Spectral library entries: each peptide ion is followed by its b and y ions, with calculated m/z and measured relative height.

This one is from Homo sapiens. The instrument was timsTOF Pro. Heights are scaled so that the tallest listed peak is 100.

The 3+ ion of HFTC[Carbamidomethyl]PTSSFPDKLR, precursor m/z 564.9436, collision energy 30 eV
285.135	33	b2
288.203	28	y2
314.692	23	y5 2+
372.660	17	b6 2+
386.182	20	b3
388.227	14	y6 2+
416.298	12	y3
431.743	8	y7 2+
475.259	12	y8 2+
525.783	8	y9 2+
531.325	47	y4
533.227	20	b9 2+
546.213	26	b4
574.309	25	y10 2+
628.378	100	y5
643.266	4	b5
703.314	4	b12 2+
744.313	8	b6
775.446	17	y6
778.382	7	y13 2+
831.345	13	b7
862.478	8	y7
918.377	7	b8
949.510	3	y8
1065.446	9	b9
1147.611	3	y10
1277.526	8	b11

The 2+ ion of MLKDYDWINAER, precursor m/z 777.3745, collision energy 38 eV
304.162	42	y2
373.227	48	b3
375.199	24	y3
488.254	100	b4
489.242	54	y4
602.326	99	y5
651.317	11	b5
788.405	62	y6
903.432	31	y7
952.423	73	b7
1065.507	25	b8
1066.495	52	y8
1181.522	35	y9

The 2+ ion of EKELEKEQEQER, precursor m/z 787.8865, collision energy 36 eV
258.145	57	b2
387.187	100	b3
432.220	38	y3
561.263	14	y4
629.314	16	b5
689.321	34	y5
818.364	46	y6
886.452	61	b7
946.459	13	y7
1014.510	62	b8
1075.501	13	y8
1188.585	53	y9

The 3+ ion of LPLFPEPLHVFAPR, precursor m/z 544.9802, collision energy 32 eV
211.144	15	b2
272.172	20	y2
324.228	20	b3
343.209	15	y3
363.706	24	y6 2+
420.248	47	y7 2+
468.774	83	y8 2+
471.297	30	b4
490.277	100	y4
522.797	37	b9 2+
533.296	6	y9 2+
568.349	11	b5
581.822	90	y10 2+
589.346	55	y5
655.356	62	y11 2+
697.392	21	b6
726.405	43	y6
794.445	7	b7
839.489	31	y7
936.541	64	y8
1065.584	30	y9
1162.637	24	y10
1422.789	6	y12

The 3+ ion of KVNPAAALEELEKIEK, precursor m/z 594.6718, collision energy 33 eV
255.655	70	b5 2+
276.155	62	y2
342.214	32	b3
439.266	30	b4
509.277	29	y8 2+
510.303	96	b5
517.334	27	y4
581.341	75	b6
633.340	12	b12 2+
646.377	54	y5
652.378	25	b7
697.388	12	b13 2+
720.901	61	y13 2+
759.461	100	y6
765.462	45	b8
827.457	60	y15 2+
888.504	12	y7
1017.546	12	y8
1130.630	69	y9
1343.742	24	y12

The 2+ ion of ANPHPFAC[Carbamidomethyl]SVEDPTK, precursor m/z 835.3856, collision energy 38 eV
248.160	95	y2
345.213	33	y3
420.199	44	b4
460.240	100	y4
735.357	97	b7
775.383	34	y7
895.388	45	b8
935.414	47	y8
1006.451	33	y9
1210.531	86	b11
1250.572	39	y11

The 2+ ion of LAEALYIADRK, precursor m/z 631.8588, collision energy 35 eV
303.214	29	y2
314.171	88	b3
385.208	45	b4
418.241	38	y3
489.278	43	y4
498.292	88	b5
602.362	94	y5
661.356	27	b6
765.425	100	y6
878.509	8	y7
949.547	40	y8
1078.589	30	y9
1149.626	7	y10

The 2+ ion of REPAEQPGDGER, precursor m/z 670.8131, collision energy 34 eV
286.151	69	b2
361.183	74	y3
583.283	25	b5
630.284	30	y6
711.342	76	b6
758.343	100	y7
865.416	50	b8
980.443	50	b9
1055.475	32	y10

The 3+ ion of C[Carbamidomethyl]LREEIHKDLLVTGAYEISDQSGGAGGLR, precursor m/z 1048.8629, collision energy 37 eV
473.283	29	y5
533.777	48	b8 2+
587.326	12	y7
591.290	100	b9 2+
647.832	35	b10 2+
704.374	47	b11 2+
753.909	44	b12 2+
801.392	12	b6
802.417	49	y9
804.432	24	b13 2+
868.462	23	b15 2+
917.444	67	y10
949.993	93	b16 2+
1004.476	26	y11
1014.515	37	b17 2+
1071.057	29	b18 2+
1114.573	25	b19 2+
1172.086	66	b20 2+
1172.598	24	y23 2+
1246.602	51	y13
1279.631	41	b22 2+

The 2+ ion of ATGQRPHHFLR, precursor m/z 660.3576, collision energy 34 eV
288.203	28	y2
358.172	18	b4
435.271	19	y3
514.273	12	b5
572.330	41	y4
611.326	100	b6
709.389	20	y5
748.385	35	b7
806.442	79	y6
885.444	22	b8
1145.596	6	b10
1147.623	6	y9

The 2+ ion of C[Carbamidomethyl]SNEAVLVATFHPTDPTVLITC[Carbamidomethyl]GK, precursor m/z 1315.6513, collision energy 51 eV
465.213	41	y4
562.193	65	b5
661.261	51	b6
691.381	100	y6
988.550	86	y9

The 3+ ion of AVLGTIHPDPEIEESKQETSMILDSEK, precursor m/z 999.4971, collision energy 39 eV
363.187	41	y3
442.266	38	b5
478.214	41	y4
555.350	82	b6
591.298	71	y5
692.409	33	b7
704.853	48	y12 2+
748.369	15	y13 2+
789.462	38	b8
835.423	48	y7
858.944	50	b16 2+
922.455	35	y8
933.954	55	y16 2+
987.494	38	b18 2+
998.475	100	y17 2+
1001.541	55	b10
1023.503	73	y9
1047.001	73	y18 2+
1104.515	91	y19 2+
1153.041	86	y20 2+
1221.571	70	y21 2+
1278.113	17	y22 2+
1317.652	36	b24 2+
1328.637	82	y23 2+
1413.689	52	y25 2+

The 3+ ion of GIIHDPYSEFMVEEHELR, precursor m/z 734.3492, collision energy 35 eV
284.197	22	b3
288.203	71	y2
406.698	19	y6 2+
417.246	37	y3
421.256	24	b4
442.219	20	b8 2+
456.233	40	y7 2+
506.740	70	b9 2+
521.753	53	y8 2+
536.283	100	b5
554.305	34	y4
580.275	29	b10 2+
595.287	66	y9 2+
633.336	17	b6
645.795	62	b11 2+
683.347	72	y5
695.329	22	b12 2+
703.324	32	y11 2+
796.399	20	b7
812.390	75	y6
833.383	81	y13 2+
883.431	9	b8
890.896	36	y14 2+
911.458	32	y7
957.422	24	b16 2+
959.425	49	y15 2+
1012.473	8	b9
1013.964	32	b17 2+
1015.967	7	y16 2+
1042.499	29	y8
1159.542	8	b10
1189.567	51	y9
1318.610	16	y10